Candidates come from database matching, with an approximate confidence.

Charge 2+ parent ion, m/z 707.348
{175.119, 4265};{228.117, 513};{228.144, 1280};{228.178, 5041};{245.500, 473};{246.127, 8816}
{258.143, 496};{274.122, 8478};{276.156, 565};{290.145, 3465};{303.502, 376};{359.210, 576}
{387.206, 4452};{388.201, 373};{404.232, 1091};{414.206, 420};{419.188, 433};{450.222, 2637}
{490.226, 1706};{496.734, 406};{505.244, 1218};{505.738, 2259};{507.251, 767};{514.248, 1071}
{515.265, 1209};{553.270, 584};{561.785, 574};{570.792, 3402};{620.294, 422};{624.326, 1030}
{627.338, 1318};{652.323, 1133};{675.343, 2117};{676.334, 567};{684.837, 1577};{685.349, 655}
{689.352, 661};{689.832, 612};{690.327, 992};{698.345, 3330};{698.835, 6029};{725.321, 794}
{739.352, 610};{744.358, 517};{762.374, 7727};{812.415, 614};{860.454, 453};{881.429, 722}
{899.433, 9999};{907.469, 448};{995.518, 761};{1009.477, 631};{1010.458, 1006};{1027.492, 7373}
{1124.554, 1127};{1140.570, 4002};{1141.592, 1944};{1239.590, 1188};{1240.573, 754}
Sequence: C[+57.0215]LLQHSK[+57.0215]AEDR - 90%
Bond coverage: 10 of 10
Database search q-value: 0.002
Peak assignments: 175.119 [y1]; 246.127 [a2]; 274.122 [b2]; 290.145 [y2]; 359.210 [a3]; 387.206 [b3]; 419.188 [y3]; 450.222 [y7++]; 490.226 [y4]; 505.244 [y8-H2O++]; 505.738 [y8-NH3++]; 514.248 [y8++]; 515.265 [b4]; 561.785 [y9-H2O++]; 570.792 [y9++]; 620.294 [b10++]; 624.326 [a5]; 627.338 [y10++]; 652.323 [b5]; 675.343 [y5]; 698.345 [precursor-H2O++]; 698.835 [precursor-NH3++]; 739.352 [b6]; 744.358 [y6-H2O]; 762.374 [y6]; 881.429 [y7-H2O]; 899.433 [y7]; 995.518 [b8]; 1009.477 [y8-H2O]; 1010.458 [y8-NH3]; 1027.492 [y8]; 1124.554 [b9]; 1140.570 [y9]; 1239.590 [b10]

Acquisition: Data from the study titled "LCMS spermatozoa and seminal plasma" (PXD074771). Sample origin: Equus caballus. Experimental condition: material: seminal plasma. Cleavage enzyme: trypsin. Note that the data were acquired on Q Exactive HF with HCD fragmentation.